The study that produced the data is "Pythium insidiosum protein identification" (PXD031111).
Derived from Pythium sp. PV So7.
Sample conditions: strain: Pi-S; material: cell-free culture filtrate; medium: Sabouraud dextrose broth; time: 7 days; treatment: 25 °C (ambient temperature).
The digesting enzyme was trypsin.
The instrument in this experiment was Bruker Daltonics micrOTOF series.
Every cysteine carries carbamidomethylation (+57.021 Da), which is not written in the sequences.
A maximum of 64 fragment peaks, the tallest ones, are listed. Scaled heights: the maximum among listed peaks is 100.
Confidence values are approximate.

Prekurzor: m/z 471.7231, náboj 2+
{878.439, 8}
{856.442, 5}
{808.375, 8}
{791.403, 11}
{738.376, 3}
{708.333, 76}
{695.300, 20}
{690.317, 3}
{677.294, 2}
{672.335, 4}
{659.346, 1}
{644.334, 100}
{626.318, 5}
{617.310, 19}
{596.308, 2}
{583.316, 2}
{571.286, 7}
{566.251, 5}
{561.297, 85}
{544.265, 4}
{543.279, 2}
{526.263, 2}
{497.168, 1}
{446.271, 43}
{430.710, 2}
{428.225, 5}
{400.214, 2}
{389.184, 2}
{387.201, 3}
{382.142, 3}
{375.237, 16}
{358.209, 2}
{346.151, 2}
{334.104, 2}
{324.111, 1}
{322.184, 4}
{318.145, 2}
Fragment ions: y(3) +LSR at 375.237, y(4) +A at 446.271, y(5) +D at 561.297, y(6) +M(ox) at 708.333, b(3) +SFM(ox) at 382.142, b(4) +D at 497.168, y(3)-NH3 at 358.209, y(5)-NH3 at 544.265, y(6)-CH4SO at 644.334, y(6)-H2O at 690.317, y(7)-CH4SO at 791.403, b(3)-CH4SO at 318.145, int M(ox)DA at 334.104
Ranking:
  SFM(ox)DALSR (prob. 95%)
Mods: oxidation on M3; Molecular formula: C39H63N11O14S; Monoisotopic mass: 941.4277 Da; Error: +4.2 ppm; Intensity explained: 75%; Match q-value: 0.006; From protein: Transglutaminase elicitor (P43SY_010364, A0AAD5L8X1); Position in protein: 146-153; Measured neutral mass: 941.432 Da